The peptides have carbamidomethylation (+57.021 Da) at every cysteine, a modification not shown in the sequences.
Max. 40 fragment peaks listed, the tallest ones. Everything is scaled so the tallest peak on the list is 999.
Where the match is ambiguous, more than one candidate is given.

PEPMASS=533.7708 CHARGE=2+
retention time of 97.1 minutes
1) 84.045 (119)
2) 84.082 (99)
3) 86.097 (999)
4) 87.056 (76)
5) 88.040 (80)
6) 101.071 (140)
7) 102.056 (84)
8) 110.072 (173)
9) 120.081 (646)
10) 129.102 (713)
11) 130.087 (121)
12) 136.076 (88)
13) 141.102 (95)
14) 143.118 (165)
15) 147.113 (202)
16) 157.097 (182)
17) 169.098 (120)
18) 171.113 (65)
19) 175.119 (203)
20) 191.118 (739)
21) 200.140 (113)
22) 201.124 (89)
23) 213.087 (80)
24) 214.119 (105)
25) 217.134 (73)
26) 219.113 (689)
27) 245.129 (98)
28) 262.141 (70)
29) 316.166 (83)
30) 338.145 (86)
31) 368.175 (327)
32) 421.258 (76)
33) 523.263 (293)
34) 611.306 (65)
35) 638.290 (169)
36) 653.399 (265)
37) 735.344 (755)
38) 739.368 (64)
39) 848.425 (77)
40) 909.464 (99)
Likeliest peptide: AFLPDNFSR (0.99)
Mods: none | Elemental formula: C49H71N13O14 | Error: +2.5 ppm | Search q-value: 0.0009 | Protein match: Dynactin subunit 1 (dnc-1, E2JKZ0) | Protein positions: 698-706 | Stretches of unproven order: A1-F2, N6-S8
Peak annotations: 175.119: y1, 523.263: y4, 638.290: y5, 735.344: y6, 368.175: y6++, 848.425: y7, 219.113: b2, 191.118: a2, 213.087: int PD, 86.097: immonium L/I, 87.056: immonium N, 88.040: immonium D, 120.081: immonium F

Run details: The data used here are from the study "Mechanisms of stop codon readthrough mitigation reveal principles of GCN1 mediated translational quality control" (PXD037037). Species listed for the study: Caenorhabditis elegans and Homo sapiens. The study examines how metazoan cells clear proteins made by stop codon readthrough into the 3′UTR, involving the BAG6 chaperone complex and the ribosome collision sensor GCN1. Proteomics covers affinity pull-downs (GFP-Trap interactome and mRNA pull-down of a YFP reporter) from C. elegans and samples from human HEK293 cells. Digestion was done with trypsin. For these measurements the instrument was Q Exactive HF and fragmentation was done by HCD.